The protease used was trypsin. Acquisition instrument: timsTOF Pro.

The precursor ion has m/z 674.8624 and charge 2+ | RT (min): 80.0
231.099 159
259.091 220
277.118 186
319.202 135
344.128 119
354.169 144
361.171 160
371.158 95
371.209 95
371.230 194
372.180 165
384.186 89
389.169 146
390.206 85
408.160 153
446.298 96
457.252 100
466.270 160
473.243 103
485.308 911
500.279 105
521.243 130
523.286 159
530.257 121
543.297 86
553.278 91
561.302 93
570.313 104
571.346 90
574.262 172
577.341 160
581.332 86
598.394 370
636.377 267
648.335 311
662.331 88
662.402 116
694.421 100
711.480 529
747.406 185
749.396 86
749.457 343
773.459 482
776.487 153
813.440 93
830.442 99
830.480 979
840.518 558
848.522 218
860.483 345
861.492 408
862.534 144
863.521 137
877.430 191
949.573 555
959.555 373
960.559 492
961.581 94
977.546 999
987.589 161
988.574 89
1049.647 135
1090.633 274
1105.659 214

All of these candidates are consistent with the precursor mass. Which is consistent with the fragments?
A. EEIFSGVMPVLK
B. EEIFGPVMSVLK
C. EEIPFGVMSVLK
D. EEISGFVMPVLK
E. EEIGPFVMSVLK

Final answer: B, EEIFGPVMSVLK. Match counts for b and y ions: 5 for A, 8 for B, 6 for C, 4 for D and 6 for E.

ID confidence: 0.99
Assignments:
231.099 → a_2
259.091 → b_2
354.169 → b_3-H2O
372.180 → b_3
446.298 → y_4
577.341 → y_5
773.459 → y_7
830.480 → y_8
977.546 → y_9
1090.633 → y_10